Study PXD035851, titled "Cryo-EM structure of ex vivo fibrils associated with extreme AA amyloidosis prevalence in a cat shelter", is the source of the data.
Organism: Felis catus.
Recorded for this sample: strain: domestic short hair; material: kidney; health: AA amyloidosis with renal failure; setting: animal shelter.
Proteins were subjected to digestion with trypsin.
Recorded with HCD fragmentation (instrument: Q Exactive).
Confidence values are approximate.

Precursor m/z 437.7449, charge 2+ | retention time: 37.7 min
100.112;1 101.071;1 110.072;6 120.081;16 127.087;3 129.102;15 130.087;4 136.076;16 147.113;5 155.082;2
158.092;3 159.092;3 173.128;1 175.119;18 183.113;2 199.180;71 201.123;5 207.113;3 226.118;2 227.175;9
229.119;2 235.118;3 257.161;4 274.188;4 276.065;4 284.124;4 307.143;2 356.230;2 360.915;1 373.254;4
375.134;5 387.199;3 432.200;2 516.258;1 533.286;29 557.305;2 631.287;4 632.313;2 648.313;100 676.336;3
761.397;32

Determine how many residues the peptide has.
7 amino acid residues.

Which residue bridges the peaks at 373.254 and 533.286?
The residue matching the gap of 160.032 is cysteine (C) with carbamidomethylation, residue mass 160.031.

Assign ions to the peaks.
y1 +R: 175.119
y2 +V: 274.188
y3 +V: 373.254
y4 +C(cam): 533.286
y5 +D: 648.313
y6 +I: 761.397
b2 +II: 227.175
y1-NH3: 158.092
y2-NH3: 257.161
y3-NH3: 356.230
y4-NH3: 516.258
y5-NH3: 631.287
a2: 199.180
ID-CO internal: 201.123
ID internal: 229.119
DC(cam) internal: 276.065
DC(cam)V internal: 375.134

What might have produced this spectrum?
IIDC(cam)VVR
How sure: 0.99
Alternative assignments: none